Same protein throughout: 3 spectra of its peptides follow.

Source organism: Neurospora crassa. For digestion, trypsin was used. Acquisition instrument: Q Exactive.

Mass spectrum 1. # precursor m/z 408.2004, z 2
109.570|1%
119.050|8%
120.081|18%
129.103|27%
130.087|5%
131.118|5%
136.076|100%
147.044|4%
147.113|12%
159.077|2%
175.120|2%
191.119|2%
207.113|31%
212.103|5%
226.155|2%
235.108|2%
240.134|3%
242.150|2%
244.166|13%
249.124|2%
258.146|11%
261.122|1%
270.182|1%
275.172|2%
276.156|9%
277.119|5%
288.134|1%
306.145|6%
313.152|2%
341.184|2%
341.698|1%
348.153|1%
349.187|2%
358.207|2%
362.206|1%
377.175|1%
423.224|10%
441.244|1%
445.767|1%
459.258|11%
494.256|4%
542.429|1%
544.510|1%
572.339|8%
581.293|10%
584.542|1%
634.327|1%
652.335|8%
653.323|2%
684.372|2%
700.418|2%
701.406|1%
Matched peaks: 120.08 (immonium F) | 129.10 (y1-H2O) | 130.09 (y1-NH3) | 136.08 (immonium Y) | 147.11 (y1) | 159.08 (internal AS) | 207.11 (a2) | 235.11 (b2) | 249.12 (internal FE-CO) | 258.15 (y2-H2O) | 276.16 (y2) | 277.12 (internal FE) | 288.13 (internal SAF-H2O) | 306.15 (internal SAF) | 348.15 (internal AFE) | 423.22 (y3) | 581.29 (y5) | 652.34 (y6)
Sequences that fit:
* YASAFEK (firm, 99%)

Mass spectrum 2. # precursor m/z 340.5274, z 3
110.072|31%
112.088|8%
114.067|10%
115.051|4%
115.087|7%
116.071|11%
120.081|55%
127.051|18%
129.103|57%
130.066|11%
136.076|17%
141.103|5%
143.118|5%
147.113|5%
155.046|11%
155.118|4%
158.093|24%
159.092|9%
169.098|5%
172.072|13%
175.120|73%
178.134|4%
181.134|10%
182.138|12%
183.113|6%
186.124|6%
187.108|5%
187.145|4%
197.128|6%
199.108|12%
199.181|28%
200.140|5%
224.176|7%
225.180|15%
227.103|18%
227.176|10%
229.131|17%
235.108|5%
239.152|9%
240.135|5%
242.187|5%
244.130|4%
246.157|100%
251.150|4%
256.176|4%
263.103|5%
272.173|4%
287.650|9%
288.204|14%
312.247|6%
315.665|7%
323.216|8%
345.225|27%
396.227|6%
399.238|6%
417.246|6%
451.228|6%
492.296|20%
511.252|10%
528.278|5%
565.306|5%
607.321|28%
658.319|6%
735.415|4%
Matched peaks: 112.09 (immonium R-NH3) | 120.08 (immonium F) | 155.05 (b2-NH3) | 158.09 (y1-NH3) | 172.07 (b2) | 175.12 (y1) | 229.13 (y2-NH3) | 235.11 (internal DF-CO) | 242.19 (internal LK) | 244.13 (internal KD) | 246.16 (y2) | 263.10 (internal DF) | 345.23 (y3) | 396.23 (b4-NH3) | 492.30 (y4) | 511.25 (b5-NH3) | 528.28 (b5) | 607.32 (y5) | 658.32 (b6-NH3) | 735.42 (y6)
Sequences that fit:
* GNLKDFVAR (firm, 99%)

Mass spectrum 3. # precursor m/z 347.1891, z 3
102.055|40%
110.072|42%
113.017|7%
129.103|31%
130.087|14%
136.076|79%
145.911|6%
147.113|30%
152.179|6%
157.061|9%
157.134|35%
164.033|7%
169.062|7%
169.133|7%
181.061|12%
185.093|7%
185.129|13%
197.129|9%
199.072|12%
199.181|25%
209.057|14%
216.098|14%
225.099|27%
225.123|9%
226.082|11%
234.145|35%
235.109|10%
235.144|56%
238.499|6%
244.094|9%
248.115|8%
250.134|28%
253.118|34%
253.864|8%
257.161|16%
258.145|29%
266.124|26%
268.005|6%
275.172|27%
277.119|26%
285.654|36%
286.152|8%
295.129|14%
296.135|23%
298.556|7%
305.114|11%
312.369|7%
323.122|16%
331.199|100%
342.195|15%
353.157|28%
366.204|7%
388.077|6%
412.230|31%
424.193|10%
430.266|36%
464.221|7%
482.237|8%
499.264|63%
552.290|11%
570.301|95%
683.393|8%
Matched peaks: 102.06 (immonium E) | 110.07 (immonium H) | 129.10 (y1-H2O) | 130.09 (y1-NH3) | 147.11 (y1) | 216.10 (a2) | 226.08 (b2-H2O) | 244.09 (b2) | 250.13 (y4++) | 257.16 (y2-H2O) | 258.15 (y2-NH3) | 275.17 (y2) | 285.65 (y5++) | 296.14 (internal ASH) | 342.20 (y6++) | 353.16 (internal SHQ) | 412.23 (y3) | 424.19 (internal ASHQ) | 482.24 (y4-NH3) | 499.26 (y4) | 552.29 (y5-H2O) | 570.30 (y5) | 683.39 (y6)
Sequences that fit:
* NELLASHQK (firm, 99%)

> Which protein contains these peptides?
Elongation factor 3 (NCU07922, Q7S9Z6).

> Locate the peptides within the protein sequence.
YASAFEK (358-364), GNLKDFVAR (635-643), NELLASHQK (855-863).

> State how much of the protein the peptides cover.
covered=25; length=1056 residues; coverage=2%